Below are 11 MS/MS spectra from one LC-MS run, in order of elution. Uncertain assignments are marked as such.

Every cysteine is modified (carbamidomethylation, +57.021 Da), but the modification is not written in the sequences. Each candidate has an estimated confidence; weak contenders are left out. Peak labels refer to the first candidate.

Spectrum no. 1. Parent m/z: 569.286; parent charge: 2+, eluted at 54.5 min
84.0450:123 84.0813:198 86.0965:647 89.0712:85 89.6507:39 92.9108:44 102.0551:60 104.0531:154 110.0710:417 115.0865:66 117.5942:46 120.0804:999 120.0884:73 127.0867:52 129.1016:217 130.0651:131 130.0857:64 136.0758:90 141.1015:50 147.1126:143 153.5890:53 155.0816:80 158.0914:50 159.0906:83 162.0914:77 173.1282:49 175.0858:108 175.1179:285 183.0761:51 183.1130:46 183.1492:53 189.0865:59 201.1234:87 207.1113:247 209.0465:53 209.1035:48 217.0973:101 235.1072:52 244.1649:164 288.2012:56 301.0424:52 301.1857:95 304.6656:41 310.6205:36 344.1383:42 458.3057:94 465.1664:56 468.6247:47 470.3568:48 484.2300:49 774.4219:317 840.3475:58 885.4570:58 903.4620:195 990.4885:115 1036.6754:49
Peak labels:
m/z 175.12: y1 +R
m/z 288.20: y2 +I
m/z 458.31: y4 +GI
m/z 774.42: y7 +GGW[Oxidation]
m/z 903.46: y8 +E
m/z 990.49: y9 +S
m/z 235.11: b2 +FS
m/z 158.09: y1-NH3
m/z 885.46: y8-H2O
m/z 217.10: b2-H2O
m/z 207.11: a2
m/z 84.05: Imm-E-H2O
m/z 86.10: Imm-L/I
m/z 102.06: Imm-E
m/z 120.08: Imm-F
m/z 159.09: Imm-W
Peptide candidates:
#1 FSEGGW[Oxidation]GIIR: 0.70
Precursor neutral mass: 1136.557 Da

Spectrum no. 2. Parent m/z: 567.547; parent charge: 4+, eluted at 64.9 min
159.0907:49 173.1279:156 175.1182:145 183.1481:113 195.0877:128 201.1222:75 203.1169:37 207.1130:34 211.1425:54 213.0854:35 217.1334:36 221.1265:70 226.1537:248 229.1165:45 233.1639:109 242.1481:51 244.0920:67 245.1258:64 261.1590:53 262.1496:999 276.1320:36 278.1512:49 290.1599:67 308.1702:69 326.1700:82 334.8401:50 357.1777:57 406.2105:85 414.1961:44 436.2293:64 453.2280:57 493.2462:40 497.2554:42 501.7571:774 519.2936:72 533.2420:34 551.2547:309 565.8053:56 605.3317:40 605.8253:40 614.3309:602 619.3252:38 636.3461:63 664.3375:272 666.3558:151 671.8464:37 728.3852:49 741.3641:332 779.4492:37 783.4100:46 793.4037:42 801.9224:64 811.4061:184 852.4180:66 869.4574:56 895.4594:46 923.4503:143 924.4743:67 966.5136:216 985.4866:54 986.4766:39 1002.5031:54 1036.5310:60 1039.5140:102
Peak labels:
m/z 175.12: y1 +R
m/z 262.15: y2 +S
m/z 453.23: y8 2+
m/z 1002.50: y9 +P
m/z 501.76: y9 2+
m/z 334.84: y9 3+
m/z 565.81: y10 2+ +K
m/z 614.33: y11 2+ +P
m/z 671.85: y12 2+ +D
m/z 728.39: y13 2+ +I
m/z 801.92: y14 2+ +F
m/z 195.09: b2 +HG
m/z 308.17: b3 +I
m/z 436.23: b4 +Q
m/z 551.25: b5 +D
m/z 276.13: b5 2+
m/z 664.34: b6 +L
m/z 811.41: b7 +F
m/z 406.21: b7 2+
m/z 1039.51: b9 +ID
m/z 245.13: y2-NH3
m/z 741.36: y7-NH3
m/z 985.49: y9-NH3
m/z 493.25: y9-NH3 2+
m/z 605.33: y11-H2O 2+
m/z 290.16: b3-H2O
m/z 533.24: b5-H2O
m/z 793.40: b7-H2O
m/z 636.35: a6
m/z 783.41: a7
m/z 201.12: internal DL-CO
m/z 213.09: internal DP
m/z 226.15: internal PK
m/z 229.12: internal DL
m/z 233.16: internal LF-CO
m/z 242.15: internal IQ
m/z 244.09: internal QD
m/z 261.16: internal LF
m/z 326.17: internal IDP
m/z 357.18: internal IQD
m/z 414.20: internal GIQD
Peptide candidates:
#1 HGIQDLFIDPKPFAGRPDSR isolated at M+1: 0.99
Modifications: none
Molecular formula: C102H156N30O29
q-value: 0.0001
Protein match: Phosphoribosylglycinamide formyltransferase (purN, A0A0K2G999)
Residues: 57-76
Precursor neutral mass: 2266.159 Da (M+1 peak)

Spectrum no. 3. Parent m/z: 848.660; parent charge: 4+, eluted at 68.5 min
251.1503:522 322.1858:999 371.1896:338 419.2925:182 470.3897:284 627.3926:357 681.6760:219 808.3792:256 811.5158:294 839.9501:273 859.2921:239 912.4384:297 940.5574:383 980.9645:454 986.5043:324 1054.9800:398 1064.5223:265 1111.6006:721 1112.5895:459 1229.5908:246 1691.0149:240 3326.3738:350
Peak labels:
m/z 627.39: y6
m/z 811.52: y8 +AL
m/z 940.56: y9 +E
m/z 912.44: y17 2+
m/z 980.96: y18 2+ +H
Peptide candidates:
#1 KVMDECGLALAQLHGDETASYCEALGRPAVK isolated at M+2: 0.55
Precursor neutral mass: 3390.611 Da (M+2 peak)

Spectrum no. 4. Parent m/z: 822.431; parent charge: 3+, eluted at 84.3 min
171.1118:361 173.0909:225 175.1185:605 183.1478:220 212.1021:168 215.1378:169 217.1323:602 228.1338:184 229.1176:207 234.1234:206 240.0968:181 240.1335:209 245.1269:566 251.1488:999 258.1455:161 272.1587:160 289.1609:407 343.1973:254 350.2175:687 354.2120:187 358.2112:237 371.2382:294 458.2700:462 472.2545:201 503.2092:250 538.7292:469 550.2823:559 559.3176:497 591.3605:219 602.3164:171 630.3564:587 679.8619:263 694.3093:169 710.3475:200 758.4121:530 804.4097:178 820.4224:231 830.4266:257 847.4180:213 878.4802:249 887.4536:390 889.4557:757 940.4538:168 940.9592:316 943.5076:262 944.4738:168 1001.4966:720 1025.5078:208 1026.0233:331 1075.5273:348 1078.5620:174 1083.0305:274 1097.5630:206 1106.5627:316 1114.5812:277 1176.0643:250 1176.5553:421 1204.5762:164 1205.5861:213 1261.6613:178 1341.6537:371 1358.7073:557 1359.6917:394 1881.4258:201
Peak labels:
m/z 175.12: y1 +R
m/z 371.24: y3 +PV
m/z 458.27: y4 +S
m/z 559.32: y5 +T
m/z 630.36: y6 +A
m/z 758.41: y7 +Q
m/z 887.45: y8 +E
m/z 1001.50: y9 +N
m/z 1114.58: y10 +L
m/z 1261.66: y11 +F
m/z 1358.71: y12 +P
m/z 679.86: y12 2+
m/z 830.43: b8
m/z 943.51: b9 +L
m/z 472.25: b9 2+
m/z 1106.56: b10 +Y
m/z 602.32: b11 2+ +P
m/z 354.21: y3-NH3
m/z 1097.56: y10-NH3
m/z 944.47: b17-H2O 2+
m/z 358.21: internal PFL
Peptide candidates:
#1 SSKEVLEGLYPFLNEQATSPVR isolated at M+1: 0.99
Modifications: none
Molecular formula: C110H174N28O36
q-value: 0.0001
Protein match: Phosphoheptose isomerase (gmhA, A0A088ND31)
Residues: 2-23
Precursor neutral mass: 2464.271 Da (M+1 peak)

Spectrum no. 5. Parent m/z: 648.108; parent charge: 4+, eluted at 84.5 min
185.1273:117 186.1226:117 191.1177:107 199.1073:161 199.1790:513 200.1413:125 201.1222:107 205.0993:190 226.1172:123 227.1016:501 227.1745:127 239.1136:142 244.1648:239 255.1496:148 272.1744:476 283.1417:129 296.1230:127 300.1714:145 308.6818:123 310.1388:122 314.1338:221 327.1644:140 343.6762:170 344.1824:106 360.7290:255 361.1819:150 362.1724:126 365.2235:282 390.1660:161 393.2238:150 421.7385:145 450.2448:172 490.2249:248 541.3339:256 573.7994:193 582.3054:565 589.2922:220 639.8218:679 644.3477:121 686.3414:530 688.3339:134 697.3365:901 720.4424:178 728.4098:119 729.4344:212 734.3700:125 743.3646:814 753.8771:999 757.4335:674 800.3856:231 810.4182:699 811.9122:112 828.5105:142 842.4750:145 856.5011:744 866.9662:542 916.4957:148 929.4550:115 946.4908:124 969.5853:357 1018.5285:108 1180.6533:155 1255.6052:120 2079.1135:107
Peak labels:
m/z 720.44: y5
m/z 360.73: y5 2+
m/z 582.31: y9 2+
m/z 639.82: y10 2+ +D
m/z 697.34: y11 2+ +D
m/z 753.88: y12 2+ +I
m/z 810.42: y13 2+ +I
m/z 866.97: y14 2+ +L
m/z 916.50: y15 2+ +V
m/z 185.13: b2 +IA
m/z 393.22: b4 +AH
m/z 450.24: b5 +G
m/z 644.35: b7 +PP
m/z 757.43: b8 +L
m/z 856.50: b9 +V
m/z 969.59: b10 +L
m/z 1018.53: y8-NH3
m/z 573.80: y9-NH3 2+
m/z 688.33: y11-H2O 2+
m/z 729.43: a8
m/z 828.51: a9
m/z 199.18: internal LI-CO
m/z 227.17: internal LI
Peptide candidates:
#1 IAAHGPPLVLIIDDQEADRYILR isolated at M+1: 0.99
Modifications: none
Molecular formula: C117H190N32O34
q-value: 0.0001
Protein match: histidine kinase (NITMOv2_2683, A0A0K2GDR0)
Residues: 592-614
Precursor neutral mass: 2588.403 Da (M+1 peak)

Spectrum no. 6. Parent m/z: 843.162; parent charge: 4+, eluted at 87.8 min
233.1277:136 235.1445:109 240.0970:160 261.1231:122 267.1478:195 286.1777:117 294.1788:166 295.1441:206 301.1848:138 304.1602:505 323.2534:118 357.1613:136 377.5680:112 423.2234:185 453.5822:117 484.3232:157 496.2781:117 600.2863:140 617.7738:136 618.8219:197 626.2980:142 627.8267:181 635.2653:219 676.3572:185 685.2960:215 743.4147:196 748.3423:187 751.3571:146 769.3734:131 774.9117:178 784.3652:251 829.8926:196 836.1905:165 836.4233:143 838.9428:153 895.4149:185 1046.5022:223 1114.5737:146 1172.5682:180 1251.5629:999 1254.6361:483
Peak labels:
m/z 304.16: y2 +ER
m/z 635.27: y5 +SED
m/z 748.34: y6 +L
m/z 895.41: y7 +F
m/z 1251.56: y10 +PMQ
m/z 626.30: y10 2+
m/z 1254.64: b12
m/z 627.83: b12 2+
m/z 676.36: b13 2+ +P
m/z 838.94: b16 2+ +PVE
m/z 617.77: y10-NH3 2+
m/z 618.82: b12-H2O 2+
m/z 294.18: internal PPV
m/z 357.16: internal PMQ
m/z 423.22: internal PPVE
Peptide candidates:
#1 KVAGLHEAFAETPPVEQAELPMQFLSEDER isolated at M+1: 0.85
Modifications: none
Molecular formula: C149H230N38O49S
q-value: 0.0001
Protein match: DNA translocase FtsK 2 (ftsK, A0A0K2G7I9)
Residues: 538-567
Precursor neutral mass: 3368.619 Da (M+1 peak)

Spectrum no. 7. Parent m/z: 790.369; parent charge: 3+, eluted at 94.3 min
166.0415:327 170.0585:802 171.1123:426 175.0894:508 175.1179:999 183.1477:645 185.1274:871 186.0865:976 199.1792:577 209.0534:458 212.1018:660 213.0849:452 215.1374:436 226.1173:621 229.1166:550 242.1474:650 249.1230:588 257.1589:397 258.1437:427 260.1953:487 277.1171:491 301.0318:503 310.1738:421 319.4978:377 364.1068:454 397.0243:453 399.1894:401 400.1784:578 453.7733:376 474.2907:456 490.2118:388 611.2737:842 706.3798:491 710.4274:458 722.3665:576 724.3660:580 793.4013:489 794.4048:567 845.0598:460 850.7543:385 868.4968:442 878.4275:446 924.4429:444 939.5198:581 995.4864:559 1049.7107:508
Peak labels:
m/z 260.20: y2 +IK
m/z 474.29: y4 +DV
m/z 722.37: y6 +TM[Oxidation]
m/z 793.40: y7 +A
m/z 924.44: y8 +M
m/z 995.49: y9 +A
m/z 229.12: b2 +LD
m/z 400.18: b4 +GN
m/z 258.14: a3
m/z 794.40: y7 isotope
Peptide candidates:
#1 LDGNIGCMVN[Deamidated]GAGLAMATM[Oxidation]DVIK isolated at M+1: 0.85
Modifications: deamidation on N10 and oxidation on M19
Molecular formula: C97H166N26O34S4
Protein match: Succinate--CoA ligase [ADP-forming] subunit beta (sucC, A0A0K2G945)
Residues: 258-280
Precursor neutral mass: 2368.085 Da (M+1 peak)

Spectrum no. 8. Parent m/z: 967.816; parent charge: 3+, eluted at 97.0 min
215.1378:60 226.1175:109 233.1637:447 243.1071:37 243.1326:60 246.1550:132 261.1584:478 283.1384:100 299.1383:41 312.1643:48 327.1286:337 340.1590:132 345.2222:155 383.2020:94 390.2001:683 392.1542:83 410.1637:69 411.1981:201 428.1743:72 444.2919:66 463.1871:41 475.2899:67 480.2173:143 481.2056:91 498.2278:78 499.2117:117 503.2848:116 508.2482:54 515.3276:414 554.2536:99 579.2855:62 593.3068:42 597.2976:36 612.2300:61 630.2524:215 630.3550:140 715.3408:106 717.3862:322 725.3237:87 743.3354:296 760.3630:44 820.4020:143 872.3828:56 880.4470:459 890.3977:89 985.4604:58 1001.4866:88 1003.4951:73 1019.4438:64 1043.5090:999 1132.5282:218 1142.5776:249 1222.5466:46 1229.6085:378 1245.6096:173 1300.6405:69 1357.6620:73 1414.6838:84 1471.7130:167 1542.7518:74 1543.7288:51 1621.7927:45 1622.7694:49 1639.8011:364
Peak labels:
m/z 246.16: y2 +AR
m/z 345.22: y3 +V
m/z 444.29: y4 +V
m/z 515.33: y5 +A
m/z 630.36: y6 +D
m/z 717.39: y7 +S
m/z 880.45: y8 +Y
m/z 1043.51: y9 +Y
m/z 1142.58: y10 +V
m/z 1229.61: y11 +S
m/z 1300.64: y12 +A
m/z 1357.66: y13 +G
m/z 1414.68: y14 +G
m/z 1471.71: y15 +G
m/z 1542.75: y16 +A
m/z 1639.80: y17 +P
m/z 820.40: y17 2+
m/z 261.16: b2 +FI
m/z 390.20: b3 +E
m/z 503.28: b4 +I
m/z 1001.49: b10
m/z 1543.73: b16
m/z 1621.79: y17-H2O
m/z 1622.77: y17-NH3
m/z 233.16: a2
m/z 475.29: a4
m/z 215.14: internal IE-CO
m/z 226.12: internal PAG
m/z 243.11: internal AGGG
m/z 243.13: internal IE
m/z 283.14: internal PAGG
m/z 327.13: internal PGGD
m/z 340.16: internal PAGGG
m/z 411.20: internal PAGGGA
m/z 428.17: internal PGGDT
m/z 499.21: internal PGGDTA
Peptide candidates:
#1 FIEIPGGDTAM[Oxidation]LPAGGGASVYYSDAVVAR isolated at M+1: 0.90
Modifications: oxidation on M11
Molecular formula: C129H198N32O42S
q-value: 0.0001
Protein match: ATP-citrate lyase, beta subunit (aclB, A0A0K2G827)
Residues: 253-281
Precursor neutral mass: 2900.426 Da (M+1 peak)

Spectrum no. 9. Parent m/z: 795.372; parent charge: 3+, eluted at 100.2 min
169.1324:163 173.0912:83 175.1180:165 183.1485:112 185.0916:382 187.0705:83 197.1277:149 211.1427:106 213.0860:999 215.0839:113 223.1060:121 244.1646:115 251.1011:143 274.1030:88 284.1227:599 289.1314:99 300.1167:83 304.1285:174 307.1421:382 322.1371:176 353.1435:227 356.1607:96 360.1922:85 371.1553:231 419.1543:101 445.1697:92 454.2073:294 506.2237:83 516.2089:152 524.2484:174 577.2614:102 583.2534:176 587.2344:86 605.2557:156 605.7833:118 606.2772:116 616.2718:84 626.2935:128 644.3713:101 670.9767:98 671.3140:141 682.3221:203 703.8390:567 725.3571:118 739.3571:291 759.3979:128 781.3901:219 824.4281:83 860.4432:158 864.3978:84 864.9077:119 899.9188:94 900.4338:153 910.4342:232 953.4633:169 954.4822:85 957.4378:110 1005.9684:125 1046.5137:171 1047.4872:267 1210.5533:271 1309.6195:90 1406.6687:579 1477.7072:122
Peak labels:
m/z 307.14: y2 +CK
m/z 454.21: y3 +F
m/z 583.25: y4 +E
m/z 682.32: y5 +V
m/z 781.39: y6 +V
m/z 910.43: y7 +E
m/z 1047.49: y8 +H
m/z 524.25: y8 2+
m/z 1210.55: y9 +Y
m/z 605.78: y9 2+
m/z 1309.62: y10 +V
m/z 1406.67: y11 +P
m/z 703.84: y11 2+
m/z 1477.71: y12 +A
m/z 739.36: y12 2+
m/z 864.40: y14 2+ +SY
m/z 899.92: y15 2+ +A
m/z 957.44: y16 2+ +D
m/z 1005.97: y17 2+ +P
m/z 670.98: y17 3+
m/z 289.13: y2-H2O
m/z 274.10: internal DAS
m/z 284.12: internal PDA
m/z 304.13: internal ASY-H2O
m/z 322.14: internal ASY
m/z 360.19: internal PVY
m/z 371.16: internal PDAS
m/z 605.26: internal PDASYA
m/z 626.29: internal PVYHE
m/z 725.36: internal PVYHEV
m/z 671.31: y17 3+ isotope
Peptide candidates:
#1 CVIPDASYAPVYHEVVEFCK isolated at M+1: 0.99
Modifications: only the fixed ones
Molecular formula: C108H159N25O32S2
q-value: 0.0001
Protein match: Isocitrate dehydrogenase [NADP] (idh, A0A0K2G8E9)
Residues: 376-395
Precursor neutral mass: 2383.094 Da (M+1 peak)

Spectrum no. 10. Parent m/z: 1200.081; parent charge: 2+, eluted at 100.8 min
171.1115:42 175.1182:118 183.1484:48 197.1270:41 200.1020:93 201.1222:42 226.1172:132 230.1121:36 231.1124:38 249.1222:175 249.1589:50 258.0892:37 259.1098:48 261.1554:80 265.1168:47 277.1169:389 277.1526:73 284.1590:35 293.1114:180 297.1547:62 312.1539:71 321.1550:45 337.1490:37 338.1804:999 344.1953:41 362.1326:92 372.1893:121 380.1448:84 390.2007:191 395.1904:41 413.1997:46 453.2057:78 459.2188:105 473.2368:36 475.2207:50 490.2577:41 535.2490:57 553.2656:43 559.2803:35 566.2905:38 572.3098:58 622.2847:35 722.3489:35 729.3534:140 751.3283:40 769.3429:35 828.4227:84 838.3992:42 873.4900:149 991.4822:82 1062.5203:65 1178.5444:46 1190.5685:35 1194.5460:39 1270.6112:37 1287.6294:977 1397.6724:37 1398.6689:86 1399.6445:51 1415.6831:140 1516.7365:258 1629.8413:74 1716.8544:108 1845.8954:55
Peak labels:
m/z 175.12: y1 +R
m/z 338.18: y2 +Y
m/z 453.21: y3 +D
m/z 566.29: y4 +L
m/z 729.35: y5 +Y
m/z 828.42: y6 +V
m/z 991.48: y7 +Y
m/z 1062.52: y8 +A
m/z 1190.57: y9 +Q
m/z 1287.63: y10 +P
m/z 1415.68: y11 +Q
m/z 1516.74: y12 +T
m/z 1716.85: y14 +SL
m/z 1845.90: y15 +E
m/z 277.12: b2 +EF
m/z 390.20: b3 +I
m/z 553.27: b4 +Y
m/z 769.34: b6 +ES
m/z 321.16: y2-NH3
m/z 1270.61: y10-NH3
m/z 1397.67: y11-H2O
m/z 1398.67: y11-NH3
m/z 259.11: b2-H2O
m/z 372.19: b3-H2O
m/z 535.25: b4-H2O
m/z 751.33: b6-H2O
m/z 249.12: a2
m/z 200.10: internal QA
m/z 201.12: internal SL
m/z 226.12: internal QP
m/z 230.11: internal TQ
m/z 249.16: internal IY-CO
m/z 265.12: internal YE-CO
m/z 277.15: internal IY
m/z 293.11: internal YE
m/z 297.15: internal PQA
m/z 362.13: internal YES-H2O
m/z 380.14: internal YES
m/z 722.35: internal PQAYVY
Peptide candidates:
#1 EFIYESLTQPQAYVYLDYR isolated at M+1: 0.99
Modifications: none
Molecular formula: C113H160N24O34
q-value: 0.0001
Protein match: Putative Cytochrome c (NITMOv2_0738, A0A0K2G8I9)
Residues: 115-133
Precursor neutral mass: 2398.147 Da (M+1 peak)

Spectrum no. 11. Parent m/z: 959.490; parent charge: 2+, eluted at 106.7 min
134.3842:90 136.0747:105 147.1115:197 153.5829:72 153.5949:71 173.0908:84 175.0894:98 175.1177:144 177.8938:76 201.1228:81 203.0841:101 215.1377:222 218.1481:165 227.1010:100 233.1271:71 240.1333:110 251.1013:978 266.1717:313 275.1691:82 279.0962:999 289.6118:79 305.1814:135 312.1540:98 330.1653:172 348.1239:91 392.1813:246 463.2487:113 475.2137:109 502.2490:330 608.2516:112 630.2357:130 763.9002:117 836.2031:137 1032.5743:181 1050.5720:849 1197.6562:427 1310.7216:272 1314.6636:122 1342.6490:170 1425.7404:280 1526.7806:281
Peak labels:
m/z 147.11: y1 +K
m/z 218.15: y2 +A
m/z 305.18: y3 +S
m/z 463.25: y5 +GT
m/z 1050.57: y10
m/z 1197.66: y11 +F
m/z 1310.72: y12 +L
m/z 1425.74: y13 +D
m/z 1526.78: y14 +T
m/z 763.90: y14 2+
m/z 279.10: b2 +DY
m/z 392.18: b3 +L
m/z 608.25: b5 +TD
m/z 1342.65: b11
m/z 201.12: y2-NH3
m/z 1032.57: y10-H2O
m/z 475.21: b4-H2O
m/z 251.10: a2
m/z 215.14: internal LT
m/z 312.15: internal LTD-H2O
m/z 330.17: internal LTD
m/z 136.07: Imm-Y
Peptide candidates:
#1 DYLTDLFPILEIGTSAK, carrying a sodium ion in place of a proton (+21.982 Da) at an undetermined site: 0.90
Protein match: Isocitrate dehydrogenase [NADP] (idh, A0A0K2G8E9)
Residues: 549-565
Precursor neutral mass: 1916.965 Da

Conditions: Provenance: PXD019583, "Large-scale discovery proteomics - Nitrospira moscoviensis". Sample organism: Nitrospira moscoviensis. Sample conditions: run type: fraction series; strain: M-1; genome: NZ_CP011801.1; material: cells; medium: NOB mineral salts medium with nitrite; setting: membrane bioreactor, steady state; extract: soluble protein fraction, high pH reversed-phase fractionated; fraction: high pH fraction 6. Digestion enzyme: trypsin. Acquired on Q Exactive.